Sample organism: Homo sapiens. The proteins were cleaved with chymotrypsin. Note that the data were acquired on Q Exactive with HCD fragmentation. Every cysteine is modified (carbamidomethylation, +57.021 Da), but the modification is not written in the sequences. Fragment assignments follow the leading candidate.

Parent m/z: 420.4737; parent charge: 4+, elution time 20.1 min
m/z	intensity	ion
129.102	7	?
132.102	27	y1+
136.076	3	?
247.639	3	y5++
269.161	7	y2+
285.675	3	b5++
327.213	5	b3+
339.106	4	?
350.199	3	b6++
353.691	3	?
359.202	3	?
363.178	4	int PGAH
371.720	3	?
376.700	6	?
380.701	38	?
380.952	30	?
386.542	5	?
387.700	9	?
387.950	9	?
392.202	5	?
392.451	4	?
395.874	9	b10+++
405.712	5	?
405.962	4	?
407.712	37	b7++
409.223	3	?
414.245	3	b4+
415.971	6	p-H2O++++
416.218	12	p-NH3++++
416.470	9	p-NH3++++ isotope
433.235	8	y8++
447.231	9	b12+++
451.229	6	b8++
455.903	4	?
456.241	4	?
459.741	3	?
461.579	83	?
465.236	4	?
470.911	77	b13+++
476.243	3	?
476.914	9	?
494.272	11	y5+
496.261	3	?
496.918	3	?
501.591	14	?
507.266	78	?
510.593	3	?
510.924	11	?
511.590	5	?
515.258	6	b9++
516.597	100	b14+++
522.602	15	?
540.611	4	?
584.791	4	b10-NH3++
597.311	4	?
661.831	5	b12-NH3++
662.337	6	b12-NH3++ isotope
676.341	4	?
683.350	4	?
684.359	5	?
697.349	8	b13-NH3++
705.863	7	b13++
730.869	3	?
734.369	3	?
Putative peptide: RAVSREDSQRPGAHL, probability 0.99
Precursor mass error: -0.1 ppm
Share of listed intensity explained: 48%
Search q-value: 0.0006
Precursor neutral mass: 1677.866 Da
Cleavage: one end was not made by the enzyme
Residues whose order the peaks leave open: R1-V3, P11-G12